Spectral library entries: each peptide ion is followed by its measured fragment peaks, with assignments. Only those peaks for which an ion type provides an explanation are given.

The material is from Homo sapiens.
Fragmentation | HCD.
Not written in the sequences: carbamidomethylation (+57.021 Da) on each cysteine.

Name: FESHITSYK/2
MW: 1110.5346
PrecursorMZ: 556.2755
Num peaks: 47
110.07 20 H immonium
120.08 100 F immonium
129.10 61 y1-18
130.09 41 y1-17
136.08 30 Y immonium
147.11 41 y1
197.10 11 int. SH-28
197.13 2 int. IT-18
207.09 5 int. SH-18
215.14 5 int. IT
223.16 6 int. HI-28
225.10 48 int. SH
249.12 83 a2
251.15 15 int. HI
277.12 34 b2
292.17 6 y2-18
310.18 22 y2
320.17 3 int. SHI-18
336.13 10 int. ESH-18
338.18 28 int. SHI
346.14 3 b3-18
352.20 2 int. HIT
354.14 7 int. ESH
374.70 21 y6^2+
397.21 22 y3
409.21 11 y7-18^2+
418.22 33 y7^2+
439.23 15 int. SHIT
473.21 11 a4
473.74 11 y8-18^2+
474.23 7 y8-17^2+
480.25 6 y4-18
498.26 64 y4
501.21 13 b4
547.27 7 precursor-18^2+
586.30 13 a5
593.33 6 y5-18
611.34 47 y5
614.30 14 b5
697.33 3 b6-18
730.39 5 y6-18
748.40 19 y6
784.36 6 b7-18
802.37 5 b7
835.43 63 y7
946.47 4 y8-18
964.48 14 y8
Est. probability: 0.99

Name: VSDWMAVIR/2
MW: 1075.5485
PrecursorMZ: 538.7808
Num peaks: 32
86.10 100 L/I immonium
104.05 5 M immonium
143.12 7 int. AV-28
158.09 1 y1-17
159.09 46 W immonium
159.11 42 a2
169.10 6 b2-18
171.11 2 int. AV
175.07 1 int. SD-28
175.12 27 y1
185.16 30 int. VI-28
187.11 27 b2
203.07 2 int. SD
213.16 8 int. VI
271.17 7 y2-17
274.12 13 int. DW-28
284.12 14 b3-18
288.20 10 y2
302.11 6 int. DW
318.13 2 int. WM
371.13 2 int. SDW-18
387.27 12 y3
389.14 9 int. SDW
458.31 49 y4
460.22 8 a4
488.21 3 b4
529.77 2 precursor-18^2+
589.35 55 y5
775.42 36 y6
890.45 36 y7
959.48 2 y8-18
977.48 32 y8
Est. probability: 0.99

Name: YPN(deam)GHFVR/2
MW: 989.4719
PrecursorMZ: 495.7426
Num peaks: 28
70.07 62 P immonium
72.08 10 V immonium
110.07 7 H immonium
120.08 57 F immonium
136.08 100 Y immonium
145.06 3 int. N(deam)G-28
158.09 2 y1-17
173.06 4 int. N(deam)G
175.12 23 y1
213.09 8 int. PN(deam)
233.13 13 a2
261.12 8 b2
270.11 2 int. PN(deam)G
274.19 4 y2
279.66 6 y4^2+
308.17 11 y5^2+
357.17 3 y6-17^2+
365.68 22 y6^2+
376.15 3 b3
414.21 85 y7^2+
421.25 7 y3
486.74 4 precursor-18^2+
487.23 4 precursor-17^2+
558.31 4 y4
615.33 18 y5
713.34 3 y6-17
730.36 36 y6
827.41 8 y7
Est. probability: 0.99

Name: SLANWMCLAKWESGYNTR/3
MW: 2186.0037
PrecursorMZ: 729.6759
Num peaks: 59
158.09 2 y1-17
159.09 27 W immonium
173.13 100 a2
175.12 6 y1
185.13 1 int. LA
186.09 5 int. AN
200.14 4 int. AK
201.12 42 b2
246.13 6 int. CL-28
254.15 3 b3-18
259.14 1 y2-17
272.16 8 b3
273.13 8 int. NW-28
274.12 5 int. CL
276.17 2 y2
290.13 3 int. WM-28
292.08 9 int. MC
301.13 8 int. NW
313.22 2 int. LAK
318.13 3 int. WM
345.16 9 int. CLA
372.16 11 int. ANW
373.18 4 y3-17
386.20 3 b4
390.21 5 y3
405.16 8 int. MCL
432.17 4 int. NWM
473.25 2 int. CLAK
476.20 4 int. MCLA
478.15 5 int. WMC
503.20 2 int. ANWM
553.27 5 y4
555.26 4 b5-17
570.77 7 y9^2+
572.28 2 b5
591.24 2 int. WMCL
592.20 2 int. NWMC
606.29 4 y10^2+
610.29 17 y5
686.30 3 b6-17
697.32 48 y6
742.85 16 y12^2+
808.37 19 y13^2+
826.37 39 y7
892.90 2 y14-17^2+
901.41 13 y14^2+
949.92 2 y15-17^2+
958.43 10 y15^2+
976.44 3 b8
985.44 5 y16-17^2+
993.95 21 y16^2+
1012.44 71 y8
1030.44 3 b9-17
1140.54 32 y9
1194.56 2 y10-17
1211.58 30 y10
1324.66 15 y11
1484.69 16 y12
1615.74 7 y13
Est. probability: 0.99

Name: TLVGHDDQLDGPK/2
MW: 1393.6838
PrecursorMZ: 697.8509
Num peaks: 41
101.07 4 Q immonium
110.07 32 H immonium
127.09 9 int. GP-28
129.10 51 y1-18
130.09 16 y1-17
147.11 36 y1
155.08 11 int. GP
167.09 4 int. GH-28
187.14 100 a2
195.09 10 int. GH
201.12 4 int. LD-28
215.14 98 b2
226.15 3 y2-18
229.12 4 int. LD
244.09 2 int. DQ
244.16 15 y2
294.15 5 int. VGH
301.19 85 y3
310.12 4 int. GHD
314.20 4 b3
416.21 10 y4
480.29 5 a5
508.29 5 b5
512.74 37 y9^2+
541.25 60 y10^2+
581.77 5 y11-18^2+
590.78 62 y11^2+
623.31 13 b6
647.32 12 y12^2+
657.35 9 y6
688.84 18 precursor-18^2+
755.35 3 y7-17
772.38 16 y7
887.41 37 y8
979.49 4 b9
1024.46 13 y9
1063.48 3 y10-18
1064.50 3 y10-18 isotope
1081.49 50 y10
1094.50 15 b10
1180.55 21 y11
Est. probability: 0.99